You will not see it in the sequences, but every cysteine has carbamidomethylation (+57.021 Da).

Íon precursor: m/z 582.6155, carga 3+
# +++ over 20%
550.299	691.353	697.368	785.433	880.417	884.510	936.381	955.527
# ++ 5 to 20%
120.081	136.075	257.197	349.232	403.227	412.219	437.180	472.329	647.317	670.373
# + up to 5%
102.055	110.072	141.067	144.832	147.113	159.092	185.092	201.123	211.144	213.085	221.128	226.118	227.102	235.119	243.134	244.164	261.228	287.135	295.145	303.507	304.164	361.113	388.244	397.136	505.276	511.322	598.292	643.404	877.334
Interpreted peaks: 304.164 y2 +ER; 403.227 y3 +V; 550.299 y4 +F; 697.368 y5 +F; 211.144 b2 +LP; 647.317 b6; 936.381 b8 +CE; 287.135 y2-NH3; 185.092 internal-PS; 235.119 internal-PH; 243.134 internal-EL; 295.145 internal-FF; 437.180 internal-HPSD; 102.055 Imm-E; 110.072 Imm-H; 120.081 Imm-F
Matches:
* LPHPSDCELFFVER (confidence 0.99)
Modified residues: only the fixed ones
Molecular formula: C79H116N20O23S
Theoretical neutral mass: 1744.8243 Da
Bonds covered: 7 of 13
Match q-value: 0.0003
Protein: RNA cytidine acetyltransferase (CHLRE_03g192850v5, A0A2K3DYI2)
Position in protein: 512-525
Species: Chlamydomonas reinhardtii

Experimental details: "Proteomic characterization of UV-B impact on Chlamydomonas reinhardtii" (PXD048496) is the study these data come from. The origin of the sample is Chlamydomonas reinhardtii. The sample: material: cells, membrane-enriched pellet; treatment: UV-B; time: 16 h; medium: High Salt Medium. Peptides were generated by digestion with trypsin. The data come from Q Exactive HF.